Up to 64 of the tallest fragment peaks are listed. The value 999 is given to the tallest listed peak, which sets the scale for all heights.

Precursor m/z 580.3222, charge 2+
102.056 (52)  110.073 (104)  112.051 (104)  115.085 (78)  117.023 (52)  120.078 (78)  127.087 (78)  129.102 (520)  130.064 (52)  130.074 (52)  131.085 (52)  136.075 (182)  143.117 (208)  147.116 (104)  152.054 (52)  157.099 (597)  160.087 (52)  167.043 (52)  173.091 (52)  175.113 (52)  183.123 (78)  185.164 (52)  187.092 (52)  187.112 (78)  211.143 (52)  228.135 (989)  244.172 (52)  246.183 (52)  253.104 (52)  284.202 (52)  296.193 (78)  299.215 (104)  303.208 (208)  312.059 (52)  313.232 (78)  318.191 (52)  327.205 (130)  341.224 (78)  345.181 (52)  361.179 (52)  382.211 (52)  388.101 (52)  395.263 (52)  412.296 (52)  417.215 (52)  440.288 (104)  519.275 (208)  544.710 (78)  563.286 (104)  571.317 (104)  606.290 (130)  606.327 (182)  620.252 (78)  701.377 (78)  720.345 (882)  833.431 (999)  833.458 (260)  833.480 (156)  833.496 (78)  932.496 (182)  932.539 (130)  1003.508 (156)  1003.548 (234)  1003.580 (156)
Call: GVAVLNSSEGVK, near certain
Modified residues: none | Elemental formula: C49H86N14O18 | Monoisotopic mass: 1158.6245 Da | Error: +4.6 ppm | Intensity explained: 56% | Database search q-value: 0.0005 | Order not fixed by the main ion series: G1-V2, N6-S7, S8-E9, V11-K12
Fragment ions: Imm-E (102.056); a2+ (129.102); b2+ (157.099); b3+ (228.135); y2+ (246.183); y3+ (303.208); b4+ (327.205); y8++ (417.215); b5+ (440.288); y5+ (519.275); parent-H2O++ (571.317); y7+ (720.345); y8+ (833.431); y9+ (932.496); y10+ (1003.548)

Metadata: Sample: Cannabis sativa. Experimental condition: material: hypocotyl; treatment: cadmium + silicon. Proteolytic enzyme: trypsin. Instrument = TripleTOF 6600; fragmentation = CID.